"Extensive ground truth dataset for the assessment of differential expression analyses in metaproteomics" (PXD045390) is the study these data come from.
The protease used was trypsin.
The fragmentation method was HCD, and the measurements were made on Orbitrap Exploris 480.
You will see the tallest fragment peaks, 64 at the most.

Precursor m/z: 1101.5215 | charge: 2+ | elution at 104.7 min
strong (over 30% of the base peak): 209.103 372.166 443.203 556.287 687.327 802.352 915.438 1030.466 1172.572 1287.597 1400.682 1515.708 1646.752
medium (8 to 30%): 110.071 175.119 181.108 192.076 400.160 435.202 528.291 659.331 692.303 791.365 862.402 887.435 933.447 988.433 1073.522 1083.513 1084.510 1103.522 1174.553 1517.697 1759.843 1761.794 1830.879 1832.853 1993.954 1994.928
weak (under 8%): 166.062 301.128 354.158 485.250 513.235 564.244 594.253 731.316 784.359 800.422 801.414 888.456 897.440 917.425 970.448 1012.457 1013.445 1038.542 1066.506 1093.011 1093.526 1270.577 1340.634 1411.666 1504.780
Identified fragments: 110.071 is imm(H), 175.119 is y1, 181.108 is a2, 209.103 is b2, 301.128 is int. HY, 354.158 is b3-18, 372.166 is b3, 435.202 is y3, 443.203 is b4, 485.250 is int. HYAL, 528.291 is a5, 556.287 is b5, 564.244 is y4, 659.331 is a6, 687.327 is b6, 692.303 is y5, 791.365 is y6, 802.352 is b7, 862.402 is y7, 915.438 is b8, 933.447 is y8, 1012.457 is b9-18, 1030.466 is b9, 1084.510 is y10-17, 1093.011 is p-17^2, 1172.572 is y11, 1270.577 is y12-17, 1287.597 is y12, 1340.634 is b13, 1400.682 is y13, 1411.666 is b14, 1515.708 is y14, 1646.752 is y15, 1759.843 is y16, 1830.879 is y17
Top candidate: AHYALMDIDAPAAAVQEMER (confidence 99%)
Molecular formula: C94H148N26O31S2
Calculated mass: 2201.0245 Da
Error: +1.8 ppm
Backbone bonds with an ion: 15 of 19
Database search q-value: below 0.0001
Neutral mass: 2201.028 Da
Order taken from the database: A1-H2, A10-A12, M18-E19